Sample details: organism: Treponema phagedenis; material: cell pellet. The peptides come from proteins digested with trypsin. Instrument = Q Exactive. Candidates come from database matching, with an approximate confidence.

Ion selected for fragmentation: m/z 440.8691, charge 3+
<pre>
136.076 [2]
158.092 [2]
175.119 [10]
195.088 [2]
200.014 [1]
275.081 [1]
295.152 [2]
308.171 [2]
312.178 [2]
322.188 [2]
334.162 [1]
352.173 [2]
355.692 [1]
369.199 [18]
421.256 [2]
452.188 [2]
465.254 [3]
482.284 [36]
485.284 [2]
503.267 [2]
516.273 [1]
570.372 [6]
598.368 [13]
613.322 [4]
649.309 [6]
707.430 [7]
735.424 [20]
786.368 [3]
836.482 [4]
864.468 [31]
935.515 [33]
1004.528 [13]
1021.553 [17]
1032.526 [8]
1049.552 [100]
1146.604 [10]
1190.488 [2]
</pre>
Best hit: LC[Carbamidomethyl]NFHSMQQR (prob. 90%)
Calculated mass: 1319.5863 Da
Explained intensity: 6%
Bonds covered: 3 of 9
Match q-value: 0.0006
Observed mass: 1319.585 Da
Marked peaks: 158.092 [y1-NH3], 175.119 [y1], 649.309 [y5], 786.368 [y6], 1190.488 [y9-NH3]
Probably co-isolated: RVTQLHEANPMLGHR, charge 4, m/z 440.49; its peaks: 312.178 [y2], 369.199 [y3], 482.284 [y4], 485.284 [b4], 598.368 [b5], 613.322 [y5], 735.424 [b6], 864.468 [b7], 1049.552 [b9], 1146.604 [b10]